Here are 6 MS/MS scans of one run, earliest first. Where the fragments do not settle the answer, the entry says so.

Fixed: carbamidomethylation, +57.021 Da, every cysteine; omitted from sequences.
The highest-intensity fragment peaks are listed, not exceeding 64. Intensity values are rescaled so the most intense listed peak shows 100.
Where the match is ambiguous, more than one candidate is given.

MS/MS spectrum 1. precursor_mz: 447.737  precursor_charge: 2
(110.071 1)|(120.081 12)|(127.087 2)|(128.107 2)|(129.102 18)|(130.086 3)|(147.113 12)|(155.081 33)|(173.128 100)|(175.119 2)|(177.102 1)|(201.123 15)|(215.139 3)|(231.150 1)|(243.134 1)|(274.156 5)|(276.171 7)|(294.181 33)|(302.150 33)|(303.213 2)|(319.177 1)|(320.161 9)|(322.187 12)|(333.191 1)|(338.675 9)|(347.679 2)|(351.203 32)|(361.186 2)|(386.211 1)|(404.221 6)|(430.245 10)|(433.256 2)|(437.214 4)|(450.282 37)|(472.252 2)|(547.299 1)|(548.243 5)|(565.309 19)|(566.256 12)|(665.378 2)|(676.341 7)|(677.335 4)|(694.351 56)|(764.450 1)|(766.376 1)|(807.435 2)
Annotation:
imm(F): 120.081
y1-H2O+: 129.102
y1-NH3+: 130.086
y1+: 147.113
a2+: 173.128
b2+: 201.123
LE-CO internal: 215.139
LE internal: 243.134
y4-H2O++: 274.156
y2+: 303.213
y5-H2O++: 338.675
y5++: 347.679
y6++: 404.221
y3-NH3+: 433.256
y3+: 450.282
y4-H2O+: 547.299
EDFR internal: 548.243
y4+: 565.309
y5-H2O+: 676.341
y5+: 694.351
y6+: 807.435
Possible peptides:
1) SLEDFRK	99%
Share of listed intensity explained: 60%

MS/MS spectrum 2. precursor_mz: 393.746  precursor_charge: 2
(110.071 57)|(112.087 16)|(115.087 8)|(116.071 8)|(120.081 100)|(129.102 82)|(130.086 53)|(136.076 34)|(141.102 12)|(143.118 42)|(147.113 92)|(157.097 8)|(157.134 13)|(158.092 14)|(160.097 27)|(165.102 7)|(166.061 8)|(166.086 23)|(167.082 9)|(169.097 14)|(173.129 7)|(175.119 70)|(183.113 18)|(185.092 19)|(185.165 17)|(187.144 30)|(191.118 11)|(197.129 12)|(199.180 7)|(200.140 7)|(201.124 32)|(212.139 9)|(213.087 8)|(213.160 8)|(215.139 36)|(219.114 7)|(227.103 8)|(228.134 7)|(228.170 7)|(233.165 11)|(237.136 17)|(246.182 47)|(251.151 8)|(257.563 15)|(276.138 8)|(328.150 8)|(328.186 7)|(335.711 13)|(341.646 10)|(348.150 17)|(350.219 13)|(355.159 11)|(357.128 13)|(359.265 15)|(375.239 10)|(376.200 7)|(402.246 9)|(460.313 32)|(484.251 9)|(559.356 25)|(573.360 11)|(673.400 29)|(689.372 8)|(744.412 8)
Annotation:
imm(R-NH3): 112.087
y1-NH3+: 158.092
y1+: 175.119
a2+: 200.140
b2+: 228.134
y3+: 375.239
y5+: 559.356
y6+: 673.400
Possible peptides:
1) INALISR	35%

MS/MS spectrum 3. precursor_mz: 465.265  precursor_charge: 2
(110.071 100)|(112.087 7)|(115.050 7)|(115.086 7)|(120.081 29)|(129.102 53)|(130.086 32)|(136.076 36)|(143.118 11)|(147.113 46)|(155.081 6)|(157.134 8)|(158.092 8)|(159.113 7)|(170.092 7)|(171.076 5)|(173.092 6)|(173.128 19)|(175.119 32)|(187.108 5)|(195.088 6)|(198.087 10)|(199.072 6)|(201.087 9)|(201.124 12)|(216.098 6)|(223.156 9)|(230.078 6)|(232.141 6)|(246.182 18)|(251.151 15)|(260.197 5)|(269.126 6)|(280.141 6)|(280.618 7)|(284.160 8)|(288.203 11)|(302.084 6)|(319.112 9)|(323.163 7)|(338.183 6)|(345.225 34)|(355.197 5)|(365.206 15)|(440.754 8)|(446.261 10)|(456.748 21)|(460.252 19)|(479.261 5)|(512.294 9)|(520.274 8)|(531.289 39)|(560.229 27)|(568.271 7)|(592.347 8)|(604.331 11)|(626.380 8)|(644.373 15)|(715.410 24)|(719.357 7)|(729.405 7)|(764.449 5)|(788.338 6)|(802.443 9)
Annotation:
imm(H): 110.071
imm(F): 120.081
y1-H2O+: 129.102
y1-NH3+: 130.086
y1+: 147.113
a2+: 173.128
b2+: 201.124
b3+: 338.183
y6++: 365.206
p-NH3++: 456.748
y4+: 479.261
y5+: 592.347
y6+: 729.405
Possible peptides:
1) SIHIQGFK	60%
Probable co-eluting peptide: QSALADIGR, 2+, precursor 465.75. Ions: y1+ 175.119, b2+ 216.098, y2+ 232.141, y3+ 345.225, y4+ 460.252, y5+ 531.289, y6+ 644.373, y7+ 715.410, y8+ 802.443

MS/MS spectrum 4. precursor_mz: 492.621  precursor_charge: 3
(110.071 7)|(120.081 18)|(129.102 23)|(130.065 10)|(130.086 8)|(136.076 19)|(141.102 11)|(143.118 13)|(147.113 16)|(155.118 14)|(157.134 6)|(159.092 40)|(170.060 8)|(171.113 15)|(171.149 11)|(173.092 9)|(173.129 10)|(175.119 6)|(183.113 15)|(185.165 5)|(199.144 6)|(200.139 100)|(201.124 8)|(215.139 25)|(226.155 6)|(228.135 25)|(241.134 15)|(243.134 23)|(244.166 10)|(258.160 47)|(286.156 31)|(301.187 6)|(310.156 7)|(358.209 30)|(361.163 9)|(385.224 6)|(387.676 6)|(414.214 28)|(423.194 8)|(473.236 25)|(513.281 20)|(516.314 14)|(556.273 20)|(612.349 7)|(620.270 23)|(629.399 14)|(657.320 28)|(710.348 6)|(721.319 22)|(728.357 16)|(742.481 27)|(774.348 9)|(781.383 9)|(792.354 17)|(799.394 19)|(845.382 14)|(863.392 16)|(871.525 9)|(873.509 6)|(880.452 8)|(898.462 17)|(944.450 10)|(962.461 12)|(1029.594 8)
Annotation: no assignments
Possible peptides: no peptide assigned

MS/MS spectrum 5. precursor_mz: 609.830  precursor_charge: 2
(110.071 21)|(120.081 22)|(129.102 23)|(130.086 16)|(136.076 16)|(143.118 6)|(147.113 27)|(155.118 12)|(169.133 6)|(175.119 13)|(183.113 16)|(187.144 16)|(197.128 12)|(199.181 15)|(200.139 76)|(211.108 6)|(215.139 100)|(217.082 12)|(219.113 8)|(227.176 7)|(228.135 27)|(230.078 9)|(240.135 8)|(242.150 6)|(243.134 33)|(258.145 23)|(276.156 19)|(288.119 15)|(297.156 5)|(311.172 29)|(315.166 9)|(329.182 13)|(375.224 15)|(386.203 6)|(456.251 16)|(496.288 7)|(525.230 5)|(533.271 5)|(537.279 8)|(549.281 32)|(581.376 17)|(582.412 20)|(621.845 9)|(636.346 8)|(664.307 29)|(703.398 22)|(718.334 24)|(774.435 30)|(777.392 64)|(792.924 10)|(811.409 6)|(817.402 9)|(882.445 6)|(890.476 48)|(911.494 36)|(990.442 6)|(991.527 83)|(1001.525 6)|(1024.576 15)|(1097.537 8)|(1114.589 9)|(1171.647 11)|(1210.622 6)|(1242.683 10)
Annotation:
y1+: 175.119
a2+: 200.139
b2-NH3+: 211.108
b2+: 228.135
b3-H2O+: 311.172
b3+: 329.182
y4+: 549.281
y5+: 664.307
y6+: 777.392
y7+: 890.476
y8+: 991.527
Possible peptides:
1) NLTILDCTLR	98%
Share of listed intensity explained: 35%
Probable co-eluting peptide: LEGDGLAFLHAGGTIVEK, 3+, precursor 609.66. Ions: y1+ 147.113, b2+ 243.134, y2+ 276.156, y3+ 375.224, y7+ 703.398, y8+ 774.435, y9+ 911.494, y10+ 1024.576, y11+ 1171.647, y12+ 1242.683

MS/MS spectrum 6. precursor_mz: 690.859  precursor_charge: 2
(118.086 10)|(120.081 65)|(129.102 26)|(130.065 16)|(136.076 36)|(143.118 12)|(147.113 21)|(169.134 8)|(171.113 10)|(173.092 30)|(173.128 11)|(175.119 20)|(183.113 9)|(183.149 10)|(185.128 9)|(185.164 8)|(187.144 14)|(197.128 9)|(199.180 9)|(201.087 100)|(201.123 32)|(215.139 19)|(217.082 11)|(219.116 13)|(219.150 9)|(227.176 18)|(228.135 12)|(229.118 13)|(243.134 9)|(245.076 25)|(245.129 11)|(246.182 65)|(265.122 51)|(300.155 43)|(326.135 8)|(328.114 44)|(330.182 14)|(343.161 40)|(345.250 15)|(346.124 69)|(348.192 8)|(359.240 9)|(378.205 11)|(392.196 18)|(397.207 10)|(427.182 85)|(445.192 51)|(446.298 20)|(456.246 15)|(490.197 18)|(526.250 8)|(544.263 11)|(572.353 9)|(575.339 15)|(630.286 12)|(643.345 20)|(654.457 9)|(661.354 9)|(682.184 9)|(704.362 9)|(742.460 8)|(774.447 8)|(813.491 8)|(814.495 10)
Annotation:
y1+: 118.086
imm(F): 120.081
a2+: 173.092
b2+: 201.087
y2-CH4SO+: 201.123
y2+: 265.122
b3+: 300.155
VFT-H2O internal: 330.182
IND internal: 343.161
VFT internal: 348.192
y3+: 378.205
LIND internal: 456.246
NDLM[+15.9949] internal: 490.197
b6-H2O+: 643.345
b6+: 661.354
b7+: 774.447
Possible peptides:
1) AEVFTLINDLM[+15.9949]V	85%
Share of listed intensity explained: 35%

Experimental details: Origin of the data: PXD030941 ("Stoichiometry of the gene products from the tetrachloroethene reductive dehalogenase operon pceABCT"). Sample origin: Dehalobacter restrictus. Sonication lysis, ultracentrifugation into soluble and membrane fractions, RapiGest, reduction/alkylation, Trypsin/LysC digestion, C18 stage tip; nanoLC C18 150 min gradient on Orbitrap Exploris 480, DDA top10 HCD. Enzymatic digestion was performed using trypsin. Acquisition details: instrument Orbitrap Exploris 480, fragmentation HCD.